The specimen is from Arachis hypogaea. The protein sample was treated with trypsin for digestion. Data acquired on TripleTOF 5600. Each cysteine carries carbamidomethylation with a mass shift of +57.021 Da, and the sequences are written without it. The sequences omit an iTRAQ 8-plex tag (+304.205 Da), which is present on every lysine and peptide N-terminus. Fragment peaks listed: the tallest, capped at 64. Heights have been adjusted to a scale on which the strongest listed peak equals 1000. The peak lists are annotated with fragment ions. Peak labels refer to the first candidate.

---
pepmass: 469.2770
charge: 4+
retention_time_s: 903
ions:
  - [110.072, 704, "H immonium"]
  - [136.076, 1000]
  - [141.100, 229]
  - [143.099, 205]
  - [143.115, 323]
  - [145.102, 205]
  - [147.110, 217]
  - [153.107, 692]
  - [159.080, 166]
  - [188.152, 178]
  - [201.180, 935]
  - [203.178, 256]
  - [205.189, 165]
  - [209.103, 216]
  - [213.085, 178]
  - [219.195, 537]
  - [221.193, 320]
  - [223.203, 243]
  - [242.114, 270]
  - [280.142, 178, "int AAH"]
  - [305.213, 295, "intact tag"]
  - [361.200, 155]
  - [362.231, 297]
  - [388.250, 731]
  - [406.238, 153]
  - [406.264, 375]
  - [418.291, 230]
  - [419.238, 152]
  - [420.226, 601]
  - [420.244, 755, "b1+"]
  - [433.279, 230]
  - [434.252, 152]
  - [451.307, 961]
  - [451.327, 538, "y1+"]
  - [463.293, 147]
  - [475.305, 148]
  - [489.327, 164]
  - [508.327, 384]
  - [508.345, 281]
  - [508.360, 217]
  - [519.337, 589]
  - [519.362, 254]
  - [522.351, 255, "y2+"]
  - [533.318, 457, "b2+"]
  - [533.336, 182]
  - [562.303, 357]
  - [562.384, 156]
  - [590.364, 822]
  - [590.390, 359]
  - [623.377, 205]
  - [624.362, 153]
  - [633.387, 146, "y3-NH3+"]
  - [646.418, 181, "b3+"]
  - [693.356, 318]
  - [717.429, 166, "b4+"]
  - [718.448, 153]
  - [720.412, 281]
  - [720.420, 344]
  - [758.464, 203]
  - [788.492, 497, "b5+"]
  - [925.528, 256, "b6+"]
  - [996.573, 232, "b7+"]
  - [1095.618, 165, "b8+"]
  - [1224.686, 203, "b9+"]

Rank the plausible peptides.
DILAAHAVEQAK [very strong, 99%]